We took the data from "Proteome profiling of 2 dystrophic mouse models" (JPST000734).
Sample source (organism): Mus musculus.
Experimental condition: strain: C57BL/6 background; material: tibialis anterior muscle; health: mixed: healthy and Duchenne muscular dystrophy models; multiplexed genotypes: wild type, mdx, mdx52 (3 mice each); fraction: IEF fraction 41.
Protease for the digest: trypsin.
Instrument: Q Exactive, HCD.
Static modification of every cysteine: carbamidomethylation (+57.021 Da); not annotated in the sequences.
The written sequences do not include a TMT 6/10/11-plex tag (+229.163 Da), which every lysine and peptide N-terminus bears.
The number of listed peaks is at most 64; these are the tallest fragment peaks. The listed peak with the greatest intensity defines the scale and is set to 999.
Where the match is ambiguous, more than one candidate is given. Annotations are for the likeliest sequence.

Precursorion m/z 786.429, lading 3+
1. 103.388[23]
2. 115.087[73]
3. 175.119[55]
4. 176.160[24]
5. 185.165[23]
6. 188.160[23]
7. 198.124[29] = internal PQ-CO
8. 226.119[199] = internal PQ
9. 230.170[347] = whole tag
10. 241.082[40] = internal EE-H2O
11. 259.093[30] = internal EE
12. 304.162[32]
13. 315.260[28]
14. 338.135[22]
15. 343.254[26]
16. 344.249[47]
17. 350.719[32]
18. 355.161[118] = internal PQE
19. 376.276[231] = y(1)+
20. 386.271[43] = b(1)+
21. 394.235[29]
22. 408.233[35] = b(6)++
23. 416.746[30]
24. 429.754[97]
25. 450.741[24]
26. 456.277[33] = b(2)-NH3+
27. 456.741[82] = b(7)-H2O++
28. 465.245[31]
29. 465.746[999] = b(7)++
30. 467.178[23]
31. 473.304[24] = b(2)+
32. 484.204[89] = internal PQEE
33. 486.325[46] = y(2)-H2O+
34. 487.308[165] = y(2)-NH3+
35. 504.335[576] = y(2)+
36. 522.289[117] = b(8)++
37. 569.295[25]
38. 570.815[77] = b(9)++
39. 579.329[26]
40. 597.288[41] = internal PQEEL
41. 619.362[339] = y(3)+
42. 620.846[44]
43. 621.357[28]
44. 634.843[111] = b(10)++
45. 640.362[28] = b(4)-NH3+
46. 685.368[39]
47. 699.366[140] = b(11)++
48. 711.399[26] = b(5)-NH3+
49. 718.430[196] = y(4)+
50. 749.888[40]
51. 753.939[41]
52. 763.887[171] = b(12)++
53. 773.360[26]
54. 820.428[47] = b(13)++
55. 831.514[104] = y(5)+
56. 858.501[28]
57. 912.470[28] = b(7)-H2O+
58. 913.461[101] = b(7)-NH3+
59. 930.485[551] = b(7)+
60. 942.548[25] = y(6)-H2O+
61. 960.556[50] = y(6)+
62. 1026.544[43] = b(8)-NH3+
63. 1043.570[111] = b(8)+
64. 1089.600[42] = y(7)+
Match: RSPSASDLPQEELVDQK
Confidence: confident
Mods: only the fixed ones | Monoisotopic mass: 2356.2640 Da | Backbone bonds with an ion: 13 of 16 | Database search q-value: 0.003